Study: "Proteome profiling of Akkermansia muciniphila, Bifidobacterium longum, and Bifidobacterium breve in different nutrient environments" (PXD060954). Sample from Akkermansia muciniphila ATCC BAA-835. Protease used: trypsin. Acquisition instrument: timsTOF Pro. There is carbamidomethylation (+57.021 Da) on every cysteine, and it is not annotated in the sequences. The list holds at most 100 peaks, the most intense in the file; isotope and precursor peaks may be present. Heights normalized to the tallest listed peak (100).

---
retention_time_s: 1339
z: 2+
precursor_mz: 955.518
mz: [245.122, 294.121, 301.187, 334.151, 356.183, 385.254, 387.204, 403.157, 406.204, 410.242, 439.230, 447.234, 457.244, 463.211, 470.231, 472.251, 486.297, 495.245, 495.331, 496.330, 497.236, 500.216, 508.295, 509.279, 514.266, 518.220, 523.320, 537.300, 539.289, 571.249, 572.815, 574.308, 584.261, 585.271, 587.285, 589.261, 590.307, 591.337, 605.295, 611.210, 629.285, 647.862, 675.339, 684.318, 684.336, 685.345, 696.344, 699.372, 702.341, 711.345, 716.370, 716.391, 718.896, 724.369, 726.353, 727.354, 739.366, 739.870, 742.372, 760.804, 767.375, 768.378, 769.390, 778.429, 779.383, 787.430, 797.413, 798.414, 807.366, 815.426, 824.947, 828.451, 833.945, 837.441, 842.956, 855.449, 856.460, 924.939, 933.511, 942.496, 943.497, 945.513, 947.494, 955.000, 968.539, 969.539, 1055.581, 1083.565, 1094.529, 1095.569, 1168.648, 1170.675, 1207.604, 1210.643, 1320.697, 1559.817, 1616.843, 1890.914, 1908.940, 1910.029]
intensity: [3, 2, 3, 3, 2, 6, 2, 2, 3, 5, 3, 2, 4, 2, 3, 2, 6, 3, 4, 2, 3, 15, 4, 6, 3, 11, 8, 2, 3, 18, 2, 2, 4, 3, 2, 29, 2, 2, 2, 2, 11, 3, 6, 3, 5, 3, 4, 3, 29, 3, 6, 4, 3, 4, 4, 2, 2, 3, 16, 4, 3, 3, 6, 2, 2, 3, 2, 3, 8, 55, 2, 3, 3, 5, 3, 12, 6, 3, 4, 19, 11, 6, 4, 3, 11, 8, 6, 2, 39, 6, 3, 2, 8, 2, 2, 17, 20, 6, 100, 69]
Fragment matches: 385.254 y3, 486.297 y4, 828.451 y7, 942.496 y8, 1055.581 y9, 1168.648 y10, 457.244 b5, 514.266 b6, 629.285 b7, 742.372 b8, 855.449 b9, 968.539 b10, 718.896 y13-NH3++, 439.230 b5-H2O, 497.236 b6-NH3, 724.369 b8-H2O, 837.441 b9-H2O, 1910.029 prec, 856.460 b9 isotope, 943.497 y8 isotope, 969.539 b10 isotope
Sequences that fit:
  GGIQTGDILININDTPIR [99%]
PTMs: none; Molecular formula: C82H140N24O28; Share of listed intensity explained: 27%; Cleavages seen: 9 of 17; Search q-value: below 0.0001; Protein's organism: Akkermansia muciniphila